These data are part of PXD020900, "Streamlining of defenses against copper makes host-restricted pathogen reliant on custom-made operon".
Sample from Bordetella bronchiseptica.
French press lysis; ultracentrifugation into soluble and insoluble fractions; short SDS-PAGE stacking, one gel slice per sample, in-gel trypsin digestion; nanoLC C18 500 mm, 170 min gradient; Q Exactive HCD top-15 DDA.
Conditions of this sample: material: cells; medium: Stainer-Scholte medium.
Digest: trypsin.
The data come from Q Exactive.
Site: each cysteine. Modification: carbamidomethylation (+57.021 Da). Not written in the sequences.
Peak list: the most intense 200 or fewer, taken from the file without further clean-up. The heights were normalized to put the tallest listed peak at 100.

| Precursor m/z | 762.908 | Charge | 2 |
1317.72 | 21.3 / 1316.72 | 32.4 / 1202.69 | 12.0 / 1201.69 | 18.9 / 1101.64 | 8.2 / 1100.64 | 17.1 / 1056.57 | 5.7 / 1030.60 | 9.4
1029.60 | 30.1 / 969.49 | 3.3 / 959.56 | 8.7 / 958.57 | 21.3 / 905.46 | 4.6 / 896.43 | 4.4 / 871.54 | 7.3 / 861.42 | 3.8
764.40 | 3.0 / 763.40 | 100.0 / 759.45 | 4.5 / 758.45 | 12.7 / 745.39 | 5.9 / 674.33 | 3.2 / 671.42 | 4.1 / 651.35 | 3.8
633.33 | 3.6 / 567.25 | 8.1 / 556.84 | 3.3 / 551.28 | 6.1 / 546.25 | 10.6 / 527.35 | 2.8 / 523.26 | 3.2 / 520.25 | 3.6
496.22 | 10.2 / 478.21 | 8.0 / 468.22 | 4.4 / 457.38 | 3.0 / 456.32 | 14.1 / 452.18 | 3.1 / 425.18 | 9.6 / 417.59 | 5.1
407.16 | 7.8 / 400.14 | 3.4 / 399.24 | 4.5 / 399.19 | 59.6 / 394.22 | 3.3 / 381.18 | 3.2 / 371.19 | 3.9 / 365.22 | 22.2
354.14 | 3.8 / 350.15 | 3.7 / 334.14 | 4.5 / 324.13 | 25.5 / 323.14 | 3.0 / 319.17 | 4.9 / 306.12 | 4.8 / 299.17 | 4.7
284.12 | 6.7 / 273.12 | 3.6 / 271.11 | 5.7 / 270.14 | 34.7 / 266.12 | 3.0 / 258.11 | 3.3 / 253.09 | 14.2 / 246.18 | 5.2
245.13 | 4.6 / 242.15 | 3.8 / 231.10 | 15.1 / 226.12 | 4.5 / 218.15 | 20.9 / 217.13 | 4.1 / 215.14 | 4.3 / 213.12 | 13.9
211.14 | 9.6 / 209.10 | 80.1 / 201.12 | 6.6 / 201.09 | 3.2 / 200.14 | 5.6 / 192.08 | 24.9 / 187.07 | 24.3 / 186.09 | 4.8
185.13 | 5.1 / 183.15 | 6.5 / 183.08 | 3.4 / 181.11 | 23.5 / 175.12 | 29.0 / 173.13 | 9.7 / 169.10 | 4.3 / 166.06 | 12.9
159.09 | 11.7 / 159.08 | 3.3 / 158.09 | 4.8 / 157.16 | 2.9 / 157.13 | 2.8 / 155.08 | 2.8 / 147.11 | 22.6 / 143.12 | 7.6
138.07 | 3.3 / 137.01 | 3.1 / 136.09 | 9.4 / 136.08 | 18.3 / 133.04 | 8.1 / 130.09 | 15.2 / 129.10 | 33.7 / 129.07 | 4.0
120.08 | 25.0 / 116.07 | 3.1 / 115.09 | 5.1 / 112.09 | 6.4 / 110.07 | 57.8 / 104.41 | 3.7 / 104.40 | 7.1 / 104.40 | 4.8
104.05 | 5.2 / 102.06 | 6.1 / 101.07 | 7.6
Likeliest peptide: AHDTAASLSAALQLR [almost certain, 99%]
PTMs: none
Molecular formula: C64H109N21O22
Calculated mass: 1523.8056 Da
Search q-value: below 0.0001
From protein: Histidine phosphatase superfamily (Branch 1) (L490_1223, A0ABR4R7R8)
Fragment ions: 101.07 imm(Q), 110.07 imm(H), 112.09 imm(R-NH3), 158.09 y1-NH3, 175.12 y1, 181.11 a2, 209.10 b2, 306.12 b3-H2O, 324.13 b3, 354.14 int(HDT), 399.24 y3-NH3, 407.16 b4-H2O, 425.18 b4, 468.22 a5, 478.21 b5-H2O, 496.22 b5, 567.25 b6, 671.42 y6, 758.45 y7, 759.45 y7 isotope, 871.54 y8, 958.57 y9, 1029.60 y10, 1030.60 y10 isotope, 1100.64 y11, 1101.64 y11 isotope, 1201.69 y12, 1202.69 y12 isotope, 1316.72 y13, 1317.72 y13 isotope